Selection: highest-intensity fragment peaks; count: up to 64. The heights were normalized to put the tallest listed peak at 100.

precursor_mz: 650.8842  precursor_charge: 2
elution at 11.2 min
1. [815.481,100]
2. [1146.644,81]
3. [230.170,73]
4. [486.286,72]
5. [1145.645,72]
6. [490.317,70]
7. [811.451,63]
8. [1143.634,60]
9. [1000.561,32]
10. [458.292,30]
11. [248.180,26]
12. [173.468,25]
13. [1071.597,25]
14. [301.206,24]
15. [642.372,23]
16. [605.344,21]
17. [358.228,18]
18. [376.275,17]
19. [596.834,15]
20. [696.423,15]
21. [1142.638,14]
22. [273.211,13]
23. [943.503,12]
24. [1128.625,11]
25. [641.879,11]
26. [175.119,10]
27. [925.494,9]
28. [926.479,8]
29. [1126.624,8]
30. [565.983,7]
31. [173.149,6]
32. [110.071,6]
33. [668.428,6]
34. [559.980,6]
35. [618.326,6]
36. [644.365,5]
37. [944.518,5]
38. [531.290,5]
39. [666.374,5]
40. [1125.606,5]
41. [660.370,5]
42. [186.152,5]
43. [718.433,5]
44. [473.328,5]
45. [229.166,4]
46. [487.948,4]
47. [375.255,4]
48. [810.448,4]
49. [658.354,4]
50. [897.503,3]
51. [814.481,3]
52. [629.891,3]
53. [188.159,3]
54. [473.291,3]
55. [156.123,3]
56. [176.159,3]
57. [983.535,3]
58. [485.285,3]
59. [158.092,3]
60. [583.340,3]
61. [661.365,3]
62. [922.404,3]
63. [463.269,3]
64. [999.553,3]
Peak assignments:
y1 376.275
y2 490.317
y3 605.344
y4 718.433
y5 815.481
y7 1000.561
b1 301.206
b2 358.228
b3 486.286
b4 583.340
b5 696.423
b6 811.451
b7 925.494
y2-17 473.291
y6-18(2+) 463.269
y7-17 983.535
a1 273.211
a3 458.292
a5 668.428
a7 897.503
prec-18(2+) 641.879
prec-17(2+) 642.372
whole tag 230.170
Top hit: [TMT6plex]-AGQPIDNK[TMT6plex] (prob. 99%)
Modifications: a TMT 6/10/11-plex tag on the N-terminus and a TMT 6/10/11-plex tag on K8
Molecular formula: C51[13C]8H99N13[15N]2O17
Monoisotopic mass: 1299.7552 Da
Precursor mass error: -1.1 ppm
Intensity explained: 56%
Bonds covered: 7 of 7
Species: Chaetomium thermophilum
Order taken from the database: none

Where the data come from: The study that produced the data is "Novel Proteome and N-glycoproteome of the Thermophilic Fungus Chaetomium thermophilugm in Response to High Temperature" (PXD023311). Taxonomy: Thermochaetoides thermophila. Sample details: strain: CGMCC 3.17990; material: mycelium; medium: CCM medium; time: 3 days growth; temperature: 30, 50 and 55 °C mixed in one TMT set; fraction: 16. The proteins underwent trypsin digestion. Recorded with HCD fragmentation (instrument: Q Exactive Plus).